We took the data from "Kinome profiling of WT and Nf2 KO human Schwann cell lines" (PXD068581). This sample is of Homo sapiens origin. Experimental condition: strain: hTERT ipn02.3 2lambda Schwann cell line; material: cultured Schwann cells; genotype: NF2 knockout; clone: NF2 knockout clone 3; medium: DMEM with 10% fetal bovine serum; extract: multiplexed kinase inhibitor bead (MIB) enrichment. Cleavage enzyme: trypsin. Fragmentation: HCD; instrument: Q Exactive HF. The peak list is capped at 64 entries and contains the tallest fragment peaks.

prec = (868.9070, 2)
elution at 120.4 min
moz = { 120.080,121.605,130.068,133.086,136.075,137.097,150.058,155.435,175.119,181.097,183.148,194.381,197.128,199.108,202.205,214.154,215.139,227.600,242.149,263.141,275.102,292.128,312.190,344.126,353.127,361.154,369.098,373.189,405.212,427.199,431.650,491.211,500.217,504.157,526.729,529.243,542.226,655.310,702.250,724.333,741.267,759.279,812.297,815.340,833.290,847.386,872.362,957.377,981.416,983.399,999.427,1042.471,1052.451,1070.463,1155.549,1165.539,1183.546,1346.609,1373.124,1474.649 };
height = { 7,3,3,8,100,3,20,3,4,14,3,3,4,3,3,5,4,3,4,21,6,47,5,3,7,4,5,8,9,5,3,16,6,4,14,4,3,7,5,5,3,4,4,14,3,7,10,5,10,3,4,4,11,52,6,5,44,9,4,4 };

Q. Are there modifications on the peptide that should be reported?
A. Yes, list carbamidomethylation on C7.

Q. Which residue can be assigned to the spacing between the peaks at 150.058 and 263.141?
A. A difference of 113.083 is observed; it matches leucine or isoleucine (L/I), residue mass 113.084.

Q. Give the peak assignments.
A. y1 at 150.06, y2 at 263.14, b3 at 312.19, b6 at 655.31, b7 at 815.34, b9 at 999.43, b10 at 1070.46, b11 at 1183.55, b12 at 1346.61, y3-H2O at 373.19, b9-H2O at 981.42, b10-H2O at 1052.45, b11-H2O at 1165.54, a2 at 183.15, a10 at 1042.47, a11 at 1155.55, int(PT-H2O) at 181.10, int(PT) at 199.11, int(QL-CO) at 214.15, int(QL) at 242.15, int(YQ) at 292.13, int(PMD) at 344.13, int(IYQ) at 405.21, int(PTPM) at 427.20, int(PMDC(cam)) at 504.16, int(PTPMD) at 542.23, imm. Y at 136.08

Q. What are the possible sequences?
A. LPTPMDC(cam)PSAIYQLM
Match confidence: 0.98
Competing matches: n/a

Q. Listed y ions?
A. y1 and y2.

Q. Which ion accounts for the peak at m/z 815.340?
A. At m/z 815.340 the ion is b7, which denotes the first 7 residues (LPTPMDC), charge 1+.